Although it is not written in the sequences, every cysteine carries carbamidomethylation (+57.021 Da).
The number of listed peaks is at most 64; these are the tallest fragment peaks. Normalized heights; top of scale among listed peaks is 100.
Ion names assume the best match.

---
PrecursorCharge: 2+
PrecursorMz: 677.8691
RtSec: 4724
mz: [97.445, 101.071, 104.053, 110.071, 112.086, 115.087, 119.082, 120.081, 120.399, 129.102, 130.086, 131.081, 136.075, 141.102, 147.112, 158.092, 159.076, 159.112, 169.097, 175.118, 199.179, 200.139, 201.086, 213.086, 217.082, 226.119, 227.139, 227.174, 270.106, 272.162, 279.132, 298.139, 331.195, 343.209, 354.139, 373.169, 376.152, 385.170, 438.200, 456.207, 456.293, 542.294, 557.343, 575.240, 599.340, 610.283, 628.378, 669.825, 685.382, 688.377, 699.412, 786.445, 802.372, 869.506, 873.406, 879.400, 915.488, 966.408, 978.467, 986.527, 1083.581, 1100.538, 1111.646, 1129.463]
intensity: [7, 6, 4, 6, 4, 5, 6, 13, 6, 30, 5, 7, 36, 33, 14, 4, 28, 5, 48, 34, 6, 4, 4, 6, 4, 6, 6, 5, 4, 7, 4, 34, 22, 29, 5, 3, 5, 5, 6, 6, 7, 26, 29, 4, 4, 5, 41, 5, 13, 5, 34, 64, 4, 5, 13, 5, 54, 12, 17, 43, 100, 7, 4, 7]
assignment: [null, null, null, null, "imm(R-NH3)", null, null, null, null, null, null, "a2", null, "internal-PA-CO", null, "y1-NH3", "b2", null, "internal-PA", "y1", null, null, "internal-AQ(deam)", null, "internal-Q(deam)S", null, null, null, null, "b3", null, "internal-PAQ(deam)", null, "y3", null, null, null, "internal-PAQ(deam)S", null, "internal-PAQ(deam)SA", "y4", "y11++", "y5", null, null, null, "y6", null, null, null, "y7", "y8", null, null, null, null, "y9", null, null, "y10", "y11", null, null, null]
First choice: SALPAQ(deam)SAATLPAR
Confidence: confident, 99%
Mods: deamidation on Q6
Calculated mass: 1353.7252 Da
Bonds covered: 11 of 13
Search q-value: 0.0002
Protein: Spectrin beta chain, non-erythrocytic 1 (Sptbn1, Q62261)
Residues: 2177-2190
Species: Mus musculus
Stretches of unproven order: S1-A2, P12-A13

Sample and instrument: Source species: Mus musculus. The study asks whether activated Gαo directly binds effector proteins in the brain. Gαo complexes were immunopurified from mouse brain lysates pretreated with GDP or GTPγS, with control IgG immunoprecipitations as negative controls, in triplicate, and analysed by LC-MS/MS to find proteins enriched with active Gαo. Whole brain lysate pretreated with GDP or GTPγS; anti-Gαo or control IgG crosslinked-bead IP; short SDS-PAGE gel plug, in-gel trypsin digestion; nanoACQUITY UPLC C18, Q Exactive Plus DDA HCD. Sample conditions: material: whole brain lysate immunoprecipitate; treatment: control IgG IP; extract: gel plug in-gel tryptic digest. The protease here was trypsin. Acquired on Q Exactive Plus with HCD.